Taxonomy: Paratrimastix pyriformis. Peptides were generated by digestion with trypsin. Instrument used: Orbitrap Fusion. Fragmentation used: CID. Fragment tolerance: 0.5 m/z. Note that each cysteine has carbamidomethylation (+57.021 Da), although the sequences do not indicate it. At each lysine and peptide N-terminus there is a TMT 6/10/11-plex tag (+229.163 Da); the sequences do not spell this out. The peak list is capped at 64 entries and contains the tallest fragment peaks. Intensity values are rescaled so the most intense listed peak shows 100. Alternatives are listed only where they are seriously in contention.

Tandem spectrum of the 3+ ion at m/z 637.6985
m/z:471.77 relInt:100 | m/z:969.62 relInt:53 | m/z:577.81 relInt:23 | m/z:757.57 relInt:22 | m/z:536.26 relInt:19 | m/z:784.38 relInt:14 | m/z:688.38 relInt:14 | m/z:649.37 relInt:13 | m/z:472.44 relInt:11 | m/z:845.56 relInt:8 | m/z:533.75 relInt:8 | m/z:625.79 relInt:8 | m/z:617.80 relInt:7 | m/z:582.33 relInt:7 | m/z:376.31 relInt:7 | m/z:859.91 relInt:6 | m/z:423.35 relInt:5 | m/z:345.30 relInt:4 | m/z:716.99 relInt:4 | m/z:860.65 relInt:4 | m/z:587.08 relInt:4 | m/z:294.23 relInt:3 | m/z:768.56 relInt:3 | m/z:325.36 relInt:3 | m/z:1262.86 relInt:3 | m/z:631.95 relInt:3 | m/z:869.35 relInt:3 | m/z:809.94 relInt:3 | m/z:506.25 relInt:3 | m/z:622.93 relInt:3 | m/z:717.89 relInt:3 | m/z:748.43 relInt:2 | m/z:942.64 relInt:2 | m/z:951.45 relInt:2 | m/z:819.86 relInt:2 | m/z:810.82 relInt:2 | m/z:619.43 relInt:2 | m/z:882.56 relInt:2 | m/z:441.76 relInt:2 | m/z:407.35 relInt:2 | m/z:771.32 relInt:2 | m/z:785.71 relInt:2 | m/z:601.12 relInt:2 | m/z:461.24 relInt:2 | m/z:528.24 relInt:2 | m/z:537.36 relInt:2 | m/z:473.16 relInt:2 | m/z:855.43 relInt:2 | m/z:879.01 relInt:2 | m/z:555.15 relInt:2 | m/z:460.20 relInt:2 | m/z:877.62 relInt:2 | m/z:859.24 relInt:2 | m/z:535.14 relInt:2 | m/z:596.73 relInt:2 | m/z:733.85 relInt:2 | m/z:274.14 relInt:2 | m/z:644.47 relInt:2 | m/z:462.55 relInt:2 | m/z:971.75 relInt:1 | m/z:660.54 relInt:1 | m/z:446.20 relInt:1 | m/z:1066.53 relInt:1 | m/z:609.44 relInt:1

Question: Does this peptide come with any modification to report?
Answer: No modification to report.

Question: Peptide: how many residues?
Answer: 12 residues long.

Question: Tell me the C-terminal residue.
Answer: K, lysine.

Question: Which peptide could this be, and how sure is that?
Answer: WVELPDPPVLCK (very high)

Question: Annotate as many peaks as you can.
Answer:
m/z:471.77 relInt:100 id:y6^2+ | m/z:969.62 relInt:53 id:b6 | m/z:577.81 relInt:23 id:y8^2+ | m/z:757.57 relInt:22 id:b4 | m/z:536.26 relInt:19 id:y2 | m/z:784.38 relInt:14 id:n/a | m/z:688.38 relInt:14 id:b10^2+ | m/z:649.37 relInt:13 id:y3 | m/z:472.44 relInt:11 id:n/a | m/z:845.56 relInt:8 id:y5 | m/z:533.75 relInt:8 id:b7^2+ | m/z:625.79 relInt:8 id:n/a | m/z:617.80 relInt:7 id:n/a | m/z:582.33 relInt:7 id:b8^2+ | m/z:376.31 relInt:7 id:y1 | m/z:859.91 relInt:6 id:n/a | m/z:423.35 relInt:5 id:y5^2+ | m/z:345.30 relInt:4 id:n/a | m/z:716.99 relInt:4 id:n/a | m/z:860.65 relInt:4 id:n/a | m/z:587.08 relInt:4 id:n/a | m/z:294.23 relInt:3 id:n/a | m/z:768.56 relInt:3 id:b11^2+ | m/z:325.36 relInt:3 id:y3^2+ | m/z:1262.86 relInt:3 id:b9 | m/z:631.95 relInt:3 id:n/a | m/z:869.35 relInt:3 id:n/a | m/z:809.94 relInt:3 id:n/a | m/z:506.25 relInt:3 id:n/a | m/z:622.93 relInt:3 id:b9-H2O^2+ | m/z:717.89 relInt:3 id:n/a | m/z:748.43 relInt:2 id:n/a | m/z:942.64 relInt:2 id:y6 | m/z:951.45 relInt:2 id:n/a | m/z:819.86 relInt:2 id:n/a | m/z:810.82 relInt:2 id:n/a | m/z:619.43 relInt:2 id:n/a | m/z:882.56 relInt:2 id:n/a | m/z:441.76 relInt:2 id:n/a | m/z:407.35 relInt:2 id:n/a | m/z:771.32 relInt:2 id:n/a | m/z:785.71 relInt:2 id:n/a | m/z:601.12 relInt:2 id:n/a | m/z:461.24 relInt:2 id:n/a | m/z:528.24 relInt:2 id:n/a | m/z:537.36 relInt:2 id:y2 iso1 | m/z:473.16 relInt:2 id:n/a | m/z:855.43 relInt:2 id:n/a | m/z:879.01 relInt:2 id:n/a | m/z:555.15 relInt:2 id:n/a | m/z:460.20 relInt:2 id:n/a | m/z:877.62 relInt:2 id:n/a | m/z:859.24 relInt:2 id:n/a | m/z:535.14 relInt:2 id:n/a | m/z:596.73 relInt:2 id:n/a | m/z:733.85 relInt:2 id:n/a | m/z:274.14 relInt:2 id:n/a | m/z:644.47 relInt:2 id:n/a | m/z:462.55 relInt:2 id:n/a | m/z:971.75 relInt:1 id:n/a | m/z:660.54 relInt:1 id:n/a | m/z:446.20 relInt:1 id:n/a | m/z:1066.53 relInt:1 id:n/a | m/z:609.44 relInt:1 id:n/a

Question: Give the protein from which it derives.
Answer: Short chain dehydrogenase (PAPYR_5046, A0ABQ8UIF2), residues 129 to 140.

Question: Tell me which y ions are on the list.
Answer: y1, y2, y3, y5, y6 and y8.

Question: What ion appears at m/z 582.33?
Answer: m/z 582.33: b8^2+, the first 8 residues (WVELPDPP), charge 2+.

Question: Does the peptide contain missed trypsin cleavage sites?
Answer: Missed cleavages: none.